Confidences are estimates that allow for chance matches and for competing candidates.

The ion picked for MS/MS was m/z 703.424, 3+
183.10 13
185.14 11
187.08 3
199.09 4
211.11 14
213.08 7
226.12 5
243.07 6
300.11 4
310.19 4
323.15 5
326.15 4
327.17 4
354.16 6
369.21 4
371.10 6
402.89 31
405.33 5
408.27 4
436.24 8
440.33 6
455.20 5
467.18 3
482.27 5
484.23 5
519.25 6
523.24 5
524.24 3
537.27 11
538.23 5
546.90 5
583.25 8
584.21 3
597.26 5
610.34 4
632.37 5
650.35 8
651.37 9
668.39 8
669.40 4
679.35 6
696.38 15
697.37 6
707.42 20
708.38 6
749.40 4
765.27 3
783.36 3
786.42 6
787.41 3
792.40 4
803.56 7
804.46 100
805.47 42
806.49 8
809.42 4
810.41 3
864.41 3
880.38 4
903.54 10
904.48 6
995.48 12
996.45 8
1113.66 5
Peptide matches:
  LVNQQLLADPLVPPQLTIK[Label:13C(6)15N(2)] (secure)
Mods: a heavy SILAC label on K19
Theoretical neutral mass: 2107.2496 Da
From protein: NADH-ubiquinone oxidoreductase 75 kDa subunit, mitochondrial (NDUFS1, P28331)
Location: 674-692
Annotation: 369.21: y3, 482.27: y4, 610.34: y5, 707.42: y6, 354.16: y6^2+, 804.46: y7, 402.89: y7^2+, 903.54: y8, 1113.66: y10, 650.35: y12^2+, 213.08: b2, 455.20: b4, 583.25: b5, 696.38: b6, 809.42: b7, 995.48: b9, 546.90: b10^2+, 786.42: y7-H2O, 679.35: b6-NH3, 792.40: b7-NH3, 668.39: a6, 185.14: a2 or y3^2+, 584.21: b5 iso1, 697.37: b6 iso1, 708.38: y6 iso1, 805.47: y7 iso1, 904.48: y8 iso1, 996.45: b9 iso1

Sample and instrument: Derived from Homo sapiens. The instrument used was Orbitrap Fusion. The fragment scans are low resolution (about ±0.5 m/z).